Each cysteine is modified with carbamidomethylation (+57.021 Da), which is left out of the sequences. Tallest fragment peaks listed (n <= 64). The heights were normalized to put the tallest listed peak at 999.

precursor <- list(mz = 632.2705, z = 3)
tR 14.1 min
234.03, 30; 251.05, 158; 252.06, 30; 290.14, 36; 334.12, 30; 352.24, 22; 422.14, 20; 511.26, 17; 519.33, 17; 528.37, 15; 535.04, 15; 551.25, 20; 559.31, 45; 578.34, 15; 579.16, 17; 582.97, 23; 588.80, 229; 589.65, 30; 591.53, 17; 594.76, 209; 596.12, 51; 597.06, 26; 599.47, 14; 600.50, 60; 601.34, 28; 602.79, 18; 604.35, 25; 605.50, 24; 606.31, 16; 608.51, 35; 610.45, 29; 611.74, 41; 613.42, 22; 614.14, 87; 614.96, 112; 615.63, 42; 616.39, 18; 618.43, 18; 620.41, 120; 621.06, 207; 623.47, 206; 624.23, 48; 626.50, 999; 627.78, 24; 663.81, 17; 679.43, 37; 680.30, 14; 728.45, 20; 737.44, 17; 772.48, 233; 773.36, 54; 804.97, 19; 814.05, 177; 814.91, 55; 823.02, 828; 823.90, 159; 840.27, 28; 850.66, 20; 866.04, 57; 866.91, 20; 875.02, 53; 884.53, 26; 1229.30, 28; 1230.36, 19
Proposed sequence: LHTADKPYECEECDK - possible; else IHTGEEPYKCEECDK - unlikely
Precursor neutral mass: 1893.790 Da
Peaks accounted for for the first candidate: 422.14: y3 | 551.25: y4 | 840.27: y6 | 1229.30: y9 | 614.96: y9 2+ | 679.43: y10 2+ | 772.48: y12 2+ | 823.02: y13 2+ | 594.76: y14 3+ | 251.05: b2 | 352.24: b3 | 608.51: b10 2+ | 875.02: b14 2+ | 814.05: y13-H2O 2+ | 588.80: y14-H2O 3+ | 626.50: parent-H2O 3+ | 1230.36: y9 13C

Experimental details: Synthetic tryptic peptide pools, 1 h LC gradient, Orbitrap Fusion Lumos, DDA with HCD, ion trap CID, ETD fragmentation methods. Sample conditions: run type: standard; material: synthetic tryptic peptide pool. The fragmentation method was CID. Low-resolution MS/MS; allow 0.5 m/z on fragment masses. Origin: chemical peptide synthesis.